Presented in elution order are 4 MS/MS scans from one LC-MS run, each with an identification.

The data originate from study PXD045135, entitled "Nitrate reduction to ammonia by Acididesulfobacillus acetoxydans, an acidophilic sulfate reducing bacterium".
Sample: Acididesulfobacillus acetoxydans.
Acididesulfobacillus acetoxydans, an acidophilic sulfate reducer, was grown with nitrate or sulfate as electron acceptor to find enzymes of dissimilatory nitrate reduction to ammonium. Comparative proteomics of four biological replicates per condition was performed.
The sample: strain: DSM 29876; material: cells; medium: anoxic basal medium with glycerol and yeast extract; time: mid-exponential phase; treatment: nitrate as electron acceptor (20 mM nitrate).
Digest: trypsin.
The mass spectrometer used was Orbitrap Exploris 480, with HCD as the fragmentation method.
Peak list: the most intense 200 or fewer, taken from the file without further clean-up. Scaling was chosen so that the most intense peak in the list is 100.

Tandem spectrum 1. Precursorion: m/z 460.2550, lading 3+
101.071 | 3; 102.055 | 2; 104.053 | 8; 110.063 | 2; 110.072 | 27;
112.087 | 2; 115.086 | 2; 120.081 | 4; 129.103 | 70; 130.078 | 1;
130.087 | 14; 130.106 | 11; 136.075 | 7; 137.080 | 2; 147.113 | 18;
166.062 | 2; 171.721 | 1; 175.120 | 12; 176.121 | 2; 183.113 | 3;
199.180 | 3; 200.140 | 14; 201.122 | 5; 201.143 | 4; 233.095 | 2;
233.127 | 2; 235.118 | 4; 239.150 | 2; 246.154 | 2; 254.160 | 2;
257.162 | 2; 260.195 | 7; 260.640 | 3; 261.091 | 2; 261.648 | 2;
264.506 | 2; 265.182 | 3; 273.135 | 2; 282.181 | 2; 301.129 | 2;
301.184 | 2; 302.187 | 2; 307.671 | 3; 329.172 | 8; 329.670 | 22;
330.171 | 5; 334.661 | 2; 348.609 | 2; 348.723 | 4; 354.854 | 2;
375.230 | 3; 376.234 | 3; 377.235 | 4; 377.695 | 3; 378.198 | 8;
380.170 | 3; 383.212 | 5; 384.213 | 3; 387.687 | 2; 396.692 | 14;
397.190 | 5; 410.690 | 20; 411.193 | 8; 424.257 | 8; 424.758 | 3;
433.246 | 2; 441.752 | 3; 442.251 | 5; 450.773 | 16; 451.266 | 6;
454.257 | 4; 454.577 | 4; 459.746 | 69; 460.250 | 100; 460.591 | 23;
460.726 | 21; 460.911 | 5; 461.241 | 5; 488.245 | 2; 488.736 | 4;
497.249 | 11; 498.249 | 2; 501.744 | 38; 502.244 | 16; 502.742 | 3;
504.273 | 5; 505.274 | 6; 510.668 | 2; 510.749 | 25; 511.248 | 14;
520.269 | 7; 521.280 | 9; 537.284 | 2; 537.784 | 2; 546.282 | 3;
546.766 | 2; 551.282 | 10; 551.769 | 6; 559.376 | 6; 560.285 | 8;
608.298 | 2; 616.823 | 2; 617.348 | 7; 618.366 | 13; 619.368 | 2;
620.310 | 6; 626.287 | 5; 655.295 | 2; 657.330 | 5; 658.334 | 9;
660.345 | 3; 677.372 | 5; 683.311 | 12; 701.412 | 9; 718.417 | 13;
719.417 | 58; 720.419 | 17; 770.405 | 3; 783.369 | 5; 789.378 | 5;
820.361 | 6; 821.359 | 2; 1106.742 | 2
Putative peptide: RPQDEGHVTVLK [99%]
Fragment annotation: 460.250 precursor(3+) | 129.103 y(1)-18 | 501.744 b(9)-18(2+) | 110.072 H immonium | 510.749 b(9)(2+) | 410.690 b(7)(2+) | 147.113 y(1) | 502.244 b(9)-18(2+) M+1 | 511.248 b(9)(2+) M+1 | 130.087 y(1)-17 | 683.311 b(6) | 130.106 y(1)-18 M+1 | 497.249 b(4) | 551.282 b(10)-18(2+) | 411.193 b(7)(2+) M+1 | 560.285 b(10)(2+) | 260.195 y(2) | 820.361 b(7) | 559.376 y(5) | 551.769 b(10)-17(2+) | 626.287 b(5) | 377.235 y(7)(2+) | 454.257 precursor-18(3+) | 348.723 y(6)(2+) | 454.577 precursor-17(3+) | 441.752 y(8)(2+) | 101.071 Q immonium | 502.742 b(9)-18(2+) M+2 | 498.249 b(4) M+1 | 102.055 E immonium | 254.160 b(2) | 112.087 R-17 immonium | 821.359 b(7) M+1 | 433.246 y(8)-17(2+) | 616.823 b(11)(2+) | 608.298 b(11)-17(2+)

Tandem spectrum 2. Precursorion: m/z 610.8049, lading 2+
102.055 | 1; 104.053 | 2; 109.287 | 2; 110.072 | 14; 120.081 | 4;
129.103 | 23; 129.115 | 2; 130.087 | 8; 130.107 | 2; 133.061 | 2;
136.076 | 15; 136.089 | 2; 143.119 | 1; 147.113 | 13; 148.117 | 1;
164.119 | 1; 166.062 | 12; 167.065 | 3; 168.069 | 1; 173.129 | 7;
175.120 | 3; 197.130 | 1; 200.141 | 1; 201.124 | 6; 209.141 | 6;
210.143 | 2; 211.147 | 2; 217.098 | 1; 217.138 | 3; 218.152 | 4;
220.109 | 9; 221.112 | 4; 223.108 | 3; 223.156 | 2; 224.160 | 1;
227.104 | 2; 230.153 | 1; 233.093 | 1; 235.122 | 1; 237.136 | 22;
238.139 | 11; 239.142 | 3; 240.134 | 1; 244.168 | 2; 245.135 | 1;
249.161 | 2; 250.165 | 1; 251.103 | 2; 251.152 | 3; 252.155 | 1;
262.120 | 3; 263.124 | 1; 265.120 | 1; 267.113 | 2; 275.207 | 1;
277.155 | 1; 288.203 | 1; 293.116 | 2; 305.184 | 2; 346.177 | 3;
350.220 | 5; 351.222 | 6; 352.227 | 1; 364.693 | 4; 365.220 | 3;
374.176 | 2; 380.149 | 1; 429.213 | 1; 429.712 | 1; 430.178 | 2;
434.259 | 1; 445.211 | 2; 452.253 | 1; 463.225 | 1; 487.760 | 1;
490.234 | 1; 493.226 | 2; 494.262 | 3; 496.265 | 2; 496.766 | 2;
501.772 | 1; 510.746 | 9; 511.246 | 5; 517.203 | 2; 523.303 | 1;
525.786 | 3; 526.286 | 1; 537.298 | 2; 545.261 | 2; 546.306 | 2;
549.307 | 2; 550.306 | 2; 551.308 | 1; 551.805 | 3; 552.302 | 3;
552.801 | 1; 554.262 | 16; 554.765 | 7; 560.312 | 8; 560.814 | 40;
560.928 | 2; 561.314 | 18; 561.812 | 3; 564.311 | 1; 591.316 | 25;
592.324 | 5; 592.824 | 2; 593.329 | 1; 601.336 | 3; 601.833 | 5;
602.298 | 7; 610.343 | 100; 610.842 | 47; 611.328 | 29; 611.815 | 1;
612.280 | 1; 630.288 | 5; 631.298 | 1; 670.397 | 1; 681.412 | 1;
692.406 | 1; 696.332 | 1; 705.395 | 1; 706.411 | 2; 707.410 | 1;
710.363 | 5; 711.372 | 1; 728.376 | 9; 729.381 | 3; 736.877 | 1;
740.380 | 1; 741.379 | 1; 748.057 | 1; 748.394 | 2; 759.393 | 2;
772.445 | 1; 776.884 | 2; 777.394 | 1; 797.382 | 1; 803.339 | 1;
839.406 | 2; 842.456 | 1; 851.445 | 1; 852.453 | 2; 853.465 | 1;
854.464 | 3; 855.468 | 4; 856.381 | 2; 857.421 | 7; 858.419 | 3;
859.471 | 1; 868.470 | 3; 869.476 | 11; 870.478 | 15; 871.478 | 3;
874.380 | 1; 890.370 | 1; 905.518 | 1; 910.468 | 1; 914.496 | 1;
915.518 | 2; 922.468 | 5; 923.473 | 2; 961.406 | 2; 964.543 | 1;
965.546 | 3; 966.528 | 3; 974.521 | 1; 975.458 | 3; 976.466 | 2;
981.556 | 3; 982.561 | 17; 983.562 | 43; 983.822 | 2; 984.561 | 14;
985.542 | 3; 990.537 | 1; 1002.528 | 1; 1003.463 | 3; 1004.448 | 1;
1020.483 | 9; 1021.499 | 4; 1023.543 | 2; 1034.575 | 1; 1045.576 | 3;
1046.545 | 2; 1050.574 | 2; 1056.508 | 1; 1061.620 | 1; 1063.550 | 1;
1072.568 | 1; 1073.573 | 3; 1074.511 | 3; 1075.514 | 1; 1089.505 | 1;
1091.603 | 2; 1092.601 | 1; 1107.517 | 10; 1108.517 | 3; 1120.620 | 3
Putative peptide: LSYEHPEFAK [99%]
Fragment annotation: 591.316 y(5) | 129.103 y(1)-18 | 554.262 y(9)(2+) | 136.076 Y immonium | 110.072 H immonium | 147.113 y(1) | 1107.517 y(9) | 728.376 y(6) | 1020.483 y(8) | 510.746 y(8)(2+) | 130.087 y(1)-17 | 602.298 a(5) | 554.765 y(9)(2+) M+1 | 857.421 y(7) | 173.129 a(2) | 201.124 b(2) | 710.363 y(6)-18 | 592.324 y(5) M+1 | 630.288 b(5) | 511.246 y(8)(2+) M+1 | 364.693 y(6)(2+) | 218.152 y(2) | 120.081 F immonium | 1108.517 y(9) M+1 | 975.458 a(8) | 729.381 y(6) M+1 | 494.262 y(4) | 365.220 y(3) | 1003.463 b(8) | 858.419 y(7) M+1 | 346.177 b(3)-18 | 976.466 a(8) M+1 | 839.406 y(7)-18 | 856.381 b(7) | 517.203 SYEH internal | 445.211 PEFA internal | 493.226 b(4) | 545.261 y(9)-18(2+) | 374.176 PEF internal | 130.107 y(1)-18 M+1 | 200.141 y(2)-18 | 148.117 y(1) M+1 | 429.213 y(7)(2+) | 711.372 y(6)-18 M+1 | 1089.505 y(9)-18 | 593.329 y(5) M+2 | 380.149 SYE internal | 429.712 y(7)(2+) M+1 | 102.055 E immonium
Looks chimeric with: VHLYRPFSAK [z=2] - 237.136 b(2) | 305.184 y(3) | 350.220 b(3) | 452.253 y(4) | 549.307 y(5) | 868.470 y(7) | 981.556 y(8)

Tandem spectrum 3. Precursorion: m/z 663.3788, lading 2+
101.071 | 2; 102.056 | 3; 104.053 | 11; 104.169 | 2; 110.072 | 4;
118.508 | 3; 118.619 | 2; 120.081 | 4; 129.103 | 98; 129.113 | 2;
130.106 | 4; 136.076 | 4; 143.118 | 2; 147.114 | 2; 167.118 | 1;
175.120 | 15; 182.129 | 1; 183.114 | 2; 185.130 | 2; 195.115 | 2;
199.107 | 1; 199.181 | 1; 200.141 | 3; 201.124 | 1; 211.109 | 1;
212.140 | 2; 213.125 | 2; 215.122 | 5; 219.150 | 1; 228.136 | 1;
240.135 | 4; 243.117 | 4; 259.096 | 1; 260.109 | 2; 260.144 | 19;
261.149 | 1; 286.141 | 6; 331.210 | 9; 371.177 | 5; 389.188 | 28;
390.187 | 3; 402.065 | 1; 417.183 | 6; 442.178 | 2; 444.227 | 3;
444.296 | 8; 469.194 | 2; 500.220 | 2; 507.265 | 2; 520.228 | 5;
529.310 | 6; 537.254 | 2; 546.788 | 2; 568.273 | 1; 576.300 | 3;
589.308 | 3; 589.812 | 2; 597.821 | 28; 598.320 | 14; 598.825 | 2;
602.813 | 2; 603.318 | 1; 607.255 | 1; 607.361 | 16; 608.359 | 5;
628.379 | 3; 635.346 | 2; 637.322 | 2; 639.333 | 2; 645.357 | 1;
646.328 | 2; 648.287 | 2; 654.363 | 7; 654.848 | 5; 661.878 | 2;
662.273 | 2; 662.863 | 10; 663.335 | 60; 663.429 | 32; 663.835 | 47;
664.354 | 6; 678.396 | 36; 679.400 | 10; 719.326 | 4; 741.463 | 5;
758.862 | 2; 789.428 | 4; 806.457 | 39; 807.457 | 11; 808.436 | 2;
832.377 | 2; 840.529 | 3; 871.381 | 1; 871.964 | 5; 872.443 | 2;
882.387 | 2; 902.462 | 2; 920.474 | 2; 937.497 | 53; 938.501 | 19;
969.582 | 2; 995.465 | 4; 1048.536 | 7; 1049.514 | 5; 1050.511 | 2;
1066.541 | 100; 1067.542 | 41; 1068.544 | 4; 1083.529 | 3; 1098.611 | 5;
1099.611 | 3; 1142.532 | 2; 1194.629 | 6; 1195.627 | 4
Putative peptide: QVEEVIVPVASR [90%]
Fragment annotation: 175.120 y(1) | 654.363 precursor-18(2+) | 529.310 y(5) | 1098.611 y(10) | 741.463 y(7) | 840.529 y(8) | 102.056 E immonium | 628.379 y(6) | 1099.611 y(10) M+1 | 200.141 a(2) | 101.071 a(1) | 969.582 y(9) | 469.194 b(4)-17 | 129.113 R immonium | 228.136 b(2) | 211.109 b(2)-17 | 568.273 b(5)-17
Looks chimeric with: MKEMQAYIGVR [z=2] - 260.144 b(2) | 331.210 y(3) | 389.188 b(3) | 444.296 y(4) | 520.228 b(4) | 607.361 y(5) | 648.287 b(5) | 678.396 y(6) | 719.326 b(6) | 806.457 y(7) | 882.387 b(7) | 937.497 y(8) | 995.465 b(8) | 1066.541 y(9) | 1194.629 y(10)

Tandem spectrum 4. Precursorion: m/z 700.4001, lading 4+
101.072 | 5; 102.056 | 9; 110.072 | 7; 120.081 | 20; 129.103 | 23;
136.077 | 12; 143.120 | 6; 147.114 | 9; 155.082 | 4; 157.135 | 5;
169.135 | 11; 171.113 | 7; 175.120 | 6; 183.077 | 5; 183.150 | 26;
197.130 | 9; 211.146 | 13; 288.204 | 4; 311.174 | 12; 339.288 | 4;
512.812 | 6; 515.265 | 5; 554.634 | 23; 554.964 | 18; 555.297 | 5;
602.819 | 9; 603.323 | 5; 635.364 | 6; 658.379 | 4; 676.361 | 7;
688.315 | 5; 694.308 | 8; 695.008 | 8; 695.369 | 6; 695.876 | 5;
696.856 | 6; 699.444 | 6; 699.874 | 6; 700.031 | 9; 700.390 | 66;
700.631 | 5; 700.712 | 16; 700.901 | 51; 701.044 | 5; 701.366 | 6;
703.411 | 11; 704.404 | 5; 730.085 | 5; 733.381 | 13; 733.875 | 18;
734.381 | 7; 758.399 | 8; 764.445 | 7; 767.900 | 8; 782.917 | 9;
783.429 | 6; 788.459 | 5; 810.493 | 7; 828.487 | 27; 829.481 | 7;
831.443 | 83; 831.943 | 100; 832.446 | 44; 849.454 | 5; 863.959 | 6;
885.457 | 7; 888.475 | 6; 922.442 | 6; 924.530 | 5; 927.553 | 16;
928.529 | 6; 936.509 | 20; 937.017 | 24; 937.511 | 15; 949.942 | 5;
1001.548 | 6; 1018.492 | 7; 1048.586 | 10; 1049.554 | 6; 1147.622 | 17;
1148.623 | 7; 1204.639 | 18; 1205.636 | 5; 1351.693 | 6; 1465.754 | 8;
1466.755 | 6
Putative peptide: GIKLTSVEVPIPVNFGPAFEGETIRK [90%]
Fragment annotation: 831.943 y(15)(2+) M+1 | 831.443 y(15)(2+) | 832.446 y(15)(2+) M+2 | 828.487 b(8) | 183.150 PI-28 internal | 937.017 y(17)(2+) M+1 | 129.103 y(1)-18 | 554.634 y(15)(3+) | 936.509 y(17)(2+) | 120.081 F immonium | 1204.639 y(11) | 554.964 y(15)(3+) M+1 | 1147.622 y(10) | 927.553 b(9) | 937.511 y(17)(2+) M+2 | 733.381 y(13)(2+) | 211.146 PI internal | 311.174 PVN internal | 703.411 y(6) | 169.135 VP-28 internal | 1048.586 b(20)(2+) | 782.917 y(14)(2+) | 602.819 y(11)(2+) | 102.056 E immonium | 197.130 VP internal | 147.114 y(1) | 1465.754 y(13) | 1148.623 y(10) M+1 | 676.361 y(12)(2+) | 171.113 b(2) | 810.493 b(8)-18 | 143.120 a(2) | 1466.755 y(13) M+1 | 512.812 b(10)(2+) | 1351.693 y(12) | 1205.636 y(11) M+1 | 603.323 y(11)(2+) M+1 | 515.265 PVNFG internal | 555.297 y(15)(3+) M+2 | 155.082 GP internal